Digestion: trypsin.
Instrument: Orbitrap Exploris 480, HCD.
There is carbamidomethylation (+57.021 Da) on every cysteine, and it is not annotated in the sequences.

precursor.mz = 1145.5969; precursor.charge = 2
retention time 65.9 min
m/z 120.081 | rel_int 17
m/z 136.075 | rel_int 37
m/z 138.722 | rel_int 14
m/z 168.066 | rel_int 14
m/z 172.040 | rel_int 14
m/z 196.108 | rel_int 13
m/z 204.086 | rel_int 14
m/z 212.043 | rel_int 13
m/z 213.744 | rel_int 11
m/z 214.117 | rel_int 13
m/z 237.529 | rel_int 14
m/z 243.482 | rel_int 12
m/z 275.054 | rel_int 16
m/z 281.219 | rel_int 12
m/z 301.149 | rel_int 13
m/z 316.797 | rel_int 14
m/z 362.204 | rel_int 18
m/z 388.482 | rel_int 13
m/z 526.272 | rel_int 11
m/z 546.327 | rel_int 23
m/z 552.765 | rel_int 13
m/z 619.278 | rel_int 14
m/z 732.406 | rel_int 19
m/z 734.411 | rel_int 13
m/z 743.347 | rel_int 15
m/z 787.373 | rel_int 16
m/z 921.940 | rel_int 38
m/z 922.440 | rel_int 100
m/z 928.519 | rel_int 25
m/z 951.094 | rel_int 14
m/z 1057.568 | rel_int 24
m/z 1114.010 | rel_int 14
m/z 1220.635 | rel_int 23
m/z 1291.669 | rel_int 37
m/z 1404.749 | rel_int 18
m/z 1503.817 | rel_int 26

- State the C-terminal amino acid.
  Lysine, i.e. K.

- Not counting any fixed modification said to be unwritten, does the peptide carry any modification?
  No, none.

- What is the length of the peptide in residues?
  The peptide is 21 residues long.

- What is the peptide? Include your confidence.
    VSNWSNVVIAYEPVWAIGTGK, very high

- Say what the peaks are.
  {"Imm-Y": 136.08, "b3": 301.15, "y4": 362.20, "y6": 546.33, "y7": 732.41, "b7": 787.37, "y9": 928.52, "y10": 1057.57, "y11": 1220.64, "y12": 1291.67, "y13": 1404.75, "y14": 1503.82}

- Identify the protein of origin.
  Triosephosphate isomerase, cytosolic (HID58_035470, A0ABQ8C506, Brassica napus), residues 148 to 168; it is shared, with other genes numbering 5.

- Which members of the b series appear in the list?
  b3 and b7.

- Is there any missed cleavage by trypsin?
  No.

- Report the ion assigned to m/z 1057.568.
  Identity of m/z 1057.568: y10 - the last 10 residues (EPVWAIGTGK), charge 1+.